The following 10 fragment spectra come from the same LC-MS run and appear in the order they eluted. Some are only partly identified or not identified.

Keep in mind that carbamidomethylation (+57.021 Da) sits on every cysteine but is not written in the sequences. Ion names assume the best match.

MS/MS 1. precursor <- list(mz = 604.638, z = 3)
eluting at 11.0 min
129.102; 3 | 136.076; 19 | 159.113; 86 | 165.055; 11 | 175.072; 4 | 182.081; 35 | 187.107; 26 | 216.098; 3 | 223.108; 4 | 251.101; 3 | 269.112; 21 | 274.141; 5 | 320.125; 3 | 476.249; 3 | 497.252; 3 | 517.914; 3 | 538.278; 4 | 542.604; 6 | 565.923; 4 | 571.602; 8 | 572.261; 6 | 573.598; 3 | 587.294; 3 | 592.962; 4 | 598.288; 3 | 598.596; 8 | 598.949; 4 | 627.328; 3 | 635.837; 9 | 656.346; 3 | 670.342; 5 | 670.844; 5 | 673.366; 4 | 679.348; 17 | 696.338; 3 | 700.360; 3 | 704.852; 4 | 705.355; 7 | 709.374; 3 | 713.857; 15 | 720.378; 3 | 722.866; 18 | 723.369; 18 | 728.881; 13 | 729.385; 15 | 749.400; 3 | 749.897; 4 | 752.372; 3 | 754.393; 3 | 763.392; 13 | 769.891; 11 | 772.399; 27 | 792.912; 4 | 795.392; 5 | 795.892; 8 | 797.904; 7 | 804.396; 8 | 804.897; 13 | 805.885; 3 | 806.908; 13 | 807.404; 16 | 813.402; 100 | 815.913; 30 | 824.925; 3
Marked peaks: y1 = 182.081 | y2 = 269.112 | y15++ = 769.891 | y16++ = 813.402 | y16+++ = 542.604 | b2 = 187.107 | b3 = 274.141 | b15++ = 728.881 | b16++ = 772.399 | b17++ = 815.913 | y2-H2O = 251.101 | y16-H2O++ = 804.396 | b14-NH3++ = 656.346 | b16-H2O++ = 763.392 | b17-H2O++ = 806.908 | b17-NH3++ = 807.404 | a2 = 159.113 | int(SS) = 175.072 | int(SQ) = 216.098 | imm(Y) = 136.076 | b15++ iso1 = 729.385 | y16-H2O++ iso1 = 804.897
Peptide: SVSGAQKGRKQGGSQSSY (confidence 0.90)
Modifications: none
Molecular formula: C73H122N26O28
Intensity explained: 66%
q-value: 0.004
Protein's organism: Homo sapiens

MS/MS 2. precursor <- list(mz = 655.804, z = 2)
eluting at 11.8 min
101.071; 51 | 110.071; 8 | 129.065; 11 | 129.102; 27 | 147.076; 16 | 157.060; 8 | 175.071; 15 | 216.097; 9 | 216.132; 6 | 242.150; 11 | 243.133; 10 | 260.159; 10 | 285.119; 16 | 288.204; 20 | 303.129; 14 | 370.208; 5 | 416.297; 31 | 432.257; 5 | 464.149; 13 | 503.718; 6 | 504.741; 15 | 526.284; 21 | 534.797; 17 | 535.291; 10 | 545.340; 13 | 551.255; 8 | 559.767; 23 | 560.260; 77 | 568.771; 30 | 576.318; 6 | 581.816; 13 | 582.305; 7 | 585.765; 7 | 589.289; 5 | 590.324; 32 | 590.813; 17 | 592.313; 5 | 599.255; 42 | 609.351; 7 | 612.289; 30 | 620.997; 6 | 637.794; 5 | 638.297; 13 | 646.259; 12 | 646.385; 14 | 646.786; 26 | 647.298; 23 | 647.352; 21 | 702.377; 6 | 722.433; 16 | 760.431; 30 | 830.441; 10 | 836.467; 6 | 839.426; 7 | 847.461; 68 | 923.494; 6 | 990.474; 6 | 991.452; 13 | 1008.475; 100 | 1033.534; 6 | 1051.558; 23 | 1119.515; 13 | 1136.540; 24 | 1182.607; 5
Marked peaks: y2 = 288.204 | y3 = 416.297 | y4 = 545.340 | y5 = 646.385 | y8 = 1008.475 | y8++ = 504.741 | y9 = 1136.540 | y9++ = 568.771 | y10++ = 612.289 | b2 = 175.071 | b3 = 303.129 | y7-H2O = 830.441 | y8-H2O = 990.474 | y8-NH3 = 991.452 | y9-NH3 = 1119.515 | y9-H2O++ = 559.767 | y9-NH3++ = 560.260 | b2-H2O = 157.060 | b3-H2O = 285.119 | a2 = 147.076 | int(SQ) = 216.097 | imm(Q) = 101.071
Peptide: SSQCSN[Deamidated]TEKRL (confidence 0.85)
Modifications: deamidation on N6
Molecular formula: C50H87N17O22S
Intensity explained: 48%
Protein's organism: Homo sapiens

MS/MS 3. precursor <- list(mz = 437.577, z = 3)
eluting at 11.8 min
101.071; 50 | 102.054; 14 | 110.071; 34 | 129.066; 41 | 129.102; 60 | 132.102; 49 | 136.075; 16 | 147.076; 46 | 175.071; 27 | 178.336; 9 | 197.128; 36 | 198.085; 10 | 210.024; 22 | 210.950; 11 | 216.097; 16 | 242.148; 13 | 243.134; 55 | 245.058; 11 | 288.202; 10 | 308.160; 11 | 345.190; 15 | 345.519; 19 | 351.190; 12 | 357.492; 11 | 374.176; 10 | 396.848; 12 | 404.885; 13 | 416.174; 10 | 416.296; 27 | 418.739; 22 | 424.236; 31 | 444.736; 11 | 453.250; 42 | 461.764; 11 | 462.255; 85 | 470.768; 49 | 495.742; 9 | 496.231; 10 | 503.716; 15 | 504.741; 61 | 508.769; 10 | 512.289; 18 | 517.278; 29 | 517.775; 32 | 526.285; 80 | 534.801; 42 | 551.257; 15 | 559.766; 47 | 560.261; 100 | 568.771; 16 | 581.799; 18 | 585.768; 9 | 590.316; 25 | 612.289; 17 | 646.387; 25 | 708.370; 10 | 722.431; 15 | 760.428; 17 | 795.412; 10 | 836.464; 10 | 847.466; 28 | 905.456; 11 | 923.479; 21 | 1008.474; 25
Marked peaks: y1 = 132.102 | b6 = 722.431 | b8 = 836.464 | b8++ = 418.739 | b9++ = 462.255 | b10++ = 526.285 | b11++ = 590.316 | y2-H2O = 242.148 | y2-NH3 = 243.134 | b9-H2O++ = 453.250 | b10-H2O++ = 517.278 | b10-NH3++ = 517.775 | b11-NH3++ = 581.799 | imm(Q) = 101.071 | imm(H) = 110.071
Peptide: KSKQHLGGSQQL (confidence 0.90)
Modifications: none
Molecular formula: C55H95N19O18
Intensity explained: 34%
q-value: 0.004
Protein's organism: Homo sapiens

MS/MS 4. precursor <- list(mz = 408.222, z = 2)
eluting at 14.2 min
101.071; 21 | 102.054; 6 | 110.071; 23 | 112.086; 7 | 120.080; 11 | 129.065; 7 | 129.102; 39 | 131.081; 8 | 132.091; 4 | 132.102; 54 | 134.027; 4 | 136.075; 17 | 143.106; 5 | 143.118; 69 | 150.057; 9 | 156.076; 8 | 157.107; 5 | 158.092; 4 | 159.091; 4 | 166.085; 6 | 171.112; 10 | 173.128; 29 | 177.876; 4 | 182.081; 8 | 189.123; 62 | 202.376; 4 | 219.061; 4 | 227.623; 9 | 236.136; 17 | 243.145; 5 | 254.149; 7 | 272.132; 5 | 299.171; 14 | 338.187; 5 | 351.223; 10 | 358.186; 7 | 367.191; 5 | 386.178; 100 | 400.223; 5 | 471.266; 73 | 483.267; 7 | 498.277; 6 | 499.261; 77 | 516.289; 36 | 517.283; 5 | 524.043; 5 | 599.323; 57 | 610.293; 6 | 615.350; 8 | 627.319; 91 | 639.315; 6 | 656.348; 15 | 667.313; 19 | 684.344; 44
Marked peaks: y1 = 132.102 | y2 = 189.123 | b2 = 272.132 | b3 = 386.178 | b4 = 499.261 | b5 = 627.319 | b6 = 684.344 | y2-H2O = 171.112 | y3-H2O = 299.171 | b5-NH3 = 610.293 | b6-NH3 = 667.313 | a3 = 358.186 | a4 = 471.266 | a5 = 599.323 | a6 = 656.348 | imm(Q) = 101.071 | imm(R-NH3) = 112.086
Peptide: RDNIQGI (confidence 0.99)
Modifications: none
Molecular formula: C33H58N12O12
Intensity explained: 61%
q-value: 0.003
Protein's organism: Homo sapiens

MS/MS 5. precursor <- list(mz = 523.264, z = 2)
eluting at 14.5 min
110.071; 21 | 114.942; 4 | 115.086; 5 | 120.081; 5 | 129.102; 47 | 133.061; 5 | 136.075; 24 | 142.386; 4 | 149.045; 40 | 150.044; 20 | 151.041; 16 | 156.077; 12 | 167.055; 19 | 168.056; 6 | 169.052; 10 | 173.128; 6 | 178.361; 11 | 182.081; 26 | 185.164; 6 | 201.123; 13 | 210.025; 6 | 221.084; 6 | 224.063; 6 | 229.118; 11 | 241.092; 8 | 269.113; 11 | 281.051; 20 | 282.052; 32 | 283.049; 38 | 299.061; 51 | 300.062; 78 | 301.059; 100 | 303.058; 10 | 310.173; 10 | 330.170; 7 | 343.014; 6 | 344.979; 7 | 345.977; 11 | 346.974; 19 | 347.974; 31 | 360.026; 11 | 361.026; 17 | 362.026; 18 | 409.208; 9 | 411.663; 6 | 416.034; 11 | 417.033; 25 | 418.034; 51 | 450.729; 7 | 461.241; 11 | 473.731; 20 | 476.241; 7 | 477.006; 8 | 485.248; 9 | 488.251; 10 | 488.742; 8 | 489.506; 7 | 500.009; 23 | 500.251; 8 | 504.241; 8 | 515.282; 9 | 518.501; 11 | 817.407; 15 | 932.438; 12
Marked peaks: y1 = 182.081 | y2 = 310.173 | y6 = 817.407 | y6++ = 409.208 | y7 = 932.438 | b2 = 229.118 | b3 = 330.170 | a2 = 201.123 | imm(Y) = 136.075
Peptide: LDTDYKKY (confidence 0.55)

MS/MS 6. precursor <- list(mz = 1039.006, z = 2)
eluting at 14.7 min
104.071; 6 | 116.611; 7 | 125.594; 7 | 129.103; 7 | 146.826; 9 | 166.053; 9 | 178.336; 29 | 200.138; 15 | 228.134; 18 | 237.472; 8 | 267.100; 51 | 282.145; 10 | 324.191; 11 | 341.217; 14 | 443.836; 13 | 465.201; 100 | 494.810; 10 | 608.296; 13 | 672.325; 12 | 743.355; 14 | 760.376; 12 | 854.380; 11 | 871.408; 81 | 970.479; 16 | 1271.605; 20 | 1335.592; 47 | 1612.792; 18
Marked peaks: y1 = 166.053 | y2 = 267.100 | y4 = 465.201 | y12 = 1335.592 | b2 = 228.134 | b3 = 341.217 | b15 = 1612.792 | y12-CH4SO = 1271.605 | b3-NH3 = 324.191 | a2 = 200.138
Peptide: QVLSNTVPAKSCQAQPTTM[Oxidation] (confidence 0.90)
Modifications: oxidation on M19
Molecular formula: C85H145N25O31S2
Intensity explained: 53%
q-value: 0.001
Protein's organism: Bos taurus

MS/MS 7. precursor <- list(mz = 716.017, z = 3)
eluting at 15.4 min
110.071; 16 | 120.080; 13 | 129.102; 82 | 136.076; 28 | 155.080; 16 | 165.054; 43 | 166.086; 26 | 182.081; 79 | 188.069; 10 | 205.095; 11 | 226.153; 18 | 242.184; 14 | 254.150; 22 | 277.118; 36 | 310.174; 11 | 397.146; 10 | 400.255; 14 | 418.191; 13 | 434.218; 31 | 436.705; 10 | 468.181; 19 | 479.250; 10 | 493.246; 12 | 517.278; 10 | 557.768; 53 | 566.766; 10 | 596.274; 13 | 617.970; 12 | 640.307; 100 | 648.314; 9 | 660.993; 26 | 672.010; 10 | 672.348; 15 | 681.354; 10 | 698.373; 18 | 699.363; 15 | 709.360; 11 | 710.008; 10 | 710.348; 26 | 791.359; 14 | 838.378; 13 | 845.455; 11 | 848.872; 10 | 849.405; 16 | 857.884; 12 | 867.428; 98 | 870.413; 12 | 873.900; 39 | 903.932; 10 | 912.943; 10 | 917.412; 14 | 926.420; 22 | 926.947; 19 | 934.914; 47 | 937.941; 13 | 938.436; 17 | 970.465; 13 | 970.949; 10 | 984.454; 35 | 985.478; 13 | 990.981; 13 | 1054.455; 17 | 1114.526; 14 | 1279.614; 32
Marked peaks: y1 = 166.086 | y8 = 1054.455 | y10 = 1279.614 | y10++ = 640.307 | y14++ = 838.378 | y15++ = 873.900 | y16++ = 937.941 | b4 = 400.255 | b9 = 867.428 | b9++ = 434.218 | b18++ = 990.981 | y2-H2O = 277.118 | y17-H2O++ = 985.478 | b3-H2O = 254.150 | parent-H2O+++ = 710.008 | parent-NH3+++ = 710.348 | int(GSHD) = 397.146 | imm(H) = 110.071 | imm(F) = 120.080 | y16++ iso1 = 938.436
Peptide: ASLKAGSHDPKCRN[Deamidated]QSLEF (confidence 0.55); else ASLKAGSHDPKCRNQ[Deamidated]SLEF (confidence 0.30)
Protein's organism: Homo sapiens

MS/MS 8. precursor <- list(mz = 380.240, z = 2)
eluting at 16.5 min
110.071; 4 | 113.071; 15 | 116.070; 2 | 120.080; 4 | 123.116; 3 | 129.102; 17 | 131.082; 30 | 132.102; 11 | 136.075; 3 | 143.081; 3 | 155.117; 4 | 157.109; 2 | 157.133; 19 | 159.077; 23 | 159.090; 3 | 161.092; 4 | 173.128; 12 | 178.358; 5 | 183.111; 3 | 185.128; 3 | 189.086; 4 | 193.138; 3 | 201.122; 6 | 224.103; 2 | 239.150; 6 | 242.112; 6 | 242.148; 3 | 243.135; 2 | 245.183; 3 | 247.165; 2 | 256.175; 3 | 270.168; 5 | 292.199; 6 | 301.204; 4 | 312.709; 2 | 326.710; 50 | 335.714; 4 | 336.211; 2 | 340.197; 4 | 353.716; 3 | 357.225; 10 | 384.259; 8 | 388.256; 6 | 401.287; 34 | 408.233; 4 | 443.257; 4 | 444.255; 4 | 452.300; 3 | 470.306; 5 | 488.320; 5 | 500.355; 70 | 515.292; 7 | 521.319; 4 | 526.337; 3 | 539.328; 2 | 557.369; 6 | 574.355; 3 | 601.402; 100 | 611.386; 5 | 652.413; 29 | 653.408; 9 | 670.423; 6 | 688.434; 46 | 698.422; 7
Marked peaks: y1 = 132.102 | y2 = 245.183 | y3 = 401.287 | y4 = 500.355 | y5 = 601.402 | y5++ = 301.204 | y6 = 688.434 | b2 = 159.077 | b5 = 515.292 | y3-NH3 = 384.259 | y5-H2O++ = 292.199 | y6-H2O = 670.423 | y6-H2O++ = 335.714 | b3-H2O = 242.112 | a2 = 131.082 | int(ST-CO) = 161.092 | int(TV-CO) = 173.128 | int(TV-H2O) = 183.111 | int(ST) = 189.086 | int(TV) = 201.122 | int(VR) = 256.175 | int(TVR) = 357.225 | int(STVR) = 444.255 | int(TVRI) = 470.306
Peptide: ASTVRIL (confidence 0.99)
Modifications: none
Molecular formula: C33H62N10O10
Intensity explained: 61%
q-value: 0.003
Protein's organism: Homo sapiens

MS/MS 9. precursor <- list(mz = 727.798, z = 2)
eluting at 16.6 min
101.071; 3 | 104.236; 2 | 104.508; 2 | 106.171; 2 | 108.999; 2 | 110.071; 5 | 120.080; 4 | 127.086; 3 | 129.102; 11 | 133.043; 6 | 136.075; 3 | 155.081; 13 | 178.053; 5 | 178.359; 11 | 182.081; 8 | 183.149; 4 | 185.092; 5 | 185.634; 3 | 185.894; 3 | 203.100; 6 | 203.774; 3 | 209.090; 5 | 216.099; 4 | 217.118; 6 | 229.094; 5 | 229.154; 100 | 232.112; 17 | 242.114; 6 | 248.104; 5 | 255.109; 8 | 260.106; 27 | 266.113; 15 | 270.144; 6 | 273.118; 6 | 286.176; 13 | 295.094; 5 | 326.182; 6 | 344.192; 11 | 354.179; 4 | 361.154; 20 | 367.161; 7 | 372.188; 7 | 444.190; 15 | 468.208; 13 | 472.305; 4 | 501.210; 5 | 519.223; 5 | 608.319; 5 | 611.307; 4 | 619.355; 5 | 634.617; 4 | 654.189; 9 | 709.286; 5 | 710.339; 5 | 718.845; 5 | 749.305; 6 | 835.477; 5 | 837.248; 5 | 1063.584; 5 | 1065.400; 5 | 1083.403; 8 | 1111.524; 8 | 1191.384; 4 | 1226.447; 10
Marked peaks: y2 = 229.154 | y3 = 286.176 | y8 = 749.305 | y11 = 1083.403 | b3 = 216.099 | b4 = 273.118 | b5 = 372.188 | b14 = 1226.447 | y11-H2O = 1065.400 | b4-H2O = 255.109 | b5-H2O = 354.179 | a2 = 101.071 | a5 = 344.192 | imm(C(cam)) = 133.043
Peptide: GASGVSSCM[Oxidation]GDSGGPL (confidence 0.90)
Modifications: oxidation on M9
Molecular formula: C55H91N17O25S2
Intensity explained: 36%
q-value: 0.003

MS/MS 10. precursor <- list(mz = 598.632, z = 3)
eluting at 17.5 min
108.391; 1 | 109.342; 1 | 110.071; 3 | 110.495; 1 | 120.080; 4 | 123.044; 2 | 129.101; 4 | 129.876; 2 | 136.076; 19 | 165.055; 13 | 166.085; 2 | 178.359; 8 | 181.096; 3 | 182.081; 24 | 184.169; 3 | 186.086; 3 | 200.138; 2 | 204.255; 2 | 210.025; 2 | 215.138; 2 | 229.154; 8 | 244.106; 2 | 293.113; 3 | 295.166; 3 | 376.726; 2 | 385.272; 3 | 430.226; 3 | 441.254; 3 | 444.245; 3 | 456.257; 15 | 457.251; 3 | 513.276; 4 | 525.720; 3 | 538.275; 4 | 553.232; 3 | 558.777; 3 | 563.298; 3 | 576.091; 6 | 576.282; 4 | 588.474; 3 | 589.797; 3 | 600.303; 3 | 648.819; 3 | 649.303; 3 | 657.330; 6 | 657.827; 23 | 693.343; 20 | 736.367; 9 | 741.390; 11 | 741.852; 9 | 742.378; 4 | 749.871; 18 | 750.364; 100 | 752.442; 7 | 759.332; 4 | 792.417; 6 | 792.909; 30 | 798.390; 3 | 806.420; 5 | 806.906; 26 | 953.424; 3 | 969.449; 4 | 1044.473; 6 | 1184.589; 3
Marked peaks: y1 = 182.081 | y2 = 295.166 | b4 = 456.257 | b5 = 513.276 | b7 = 741.390 | b12++ = 657.827 | b13++ = 693.343 | b14++ = 750.364 | b15++ = 806.906 | b12-H2O++ = 648.819 | b14-NH3++ = 741.852 | b15-NH3++ = 798.390 | int(AN) = 186.086 | imm(Y) = 136.076
Peptide: RAIDGIN[Deamidated]QRSSDANLY (confidence 0.95)
Modifications: deamidation on N7
Molecular formula: C74H120N24O28
Intensity explained: 53%
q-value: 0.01
Protein's organism: Homo sapiens

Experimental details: Biological source: Homo sapiens. The study assesses protamine isoforms and post-translational modifications in human sperm to find how they differ in infertile men with reduced sperm motility or low sperm count. Sperm from fertile normozoospermic men, infertile asthenozoospermic men and infertile oligoasthenoteratozoospermic men were analysed by top-down and bottom-up LC-MS. These bottom-up runs digest gel-isolated protamine bands with trypsin, chymotrypsin or elastase. The peptides result from digestion with chymotrypsin. Measurements were performed with Orbitrap Fusion Lumos as the instrument.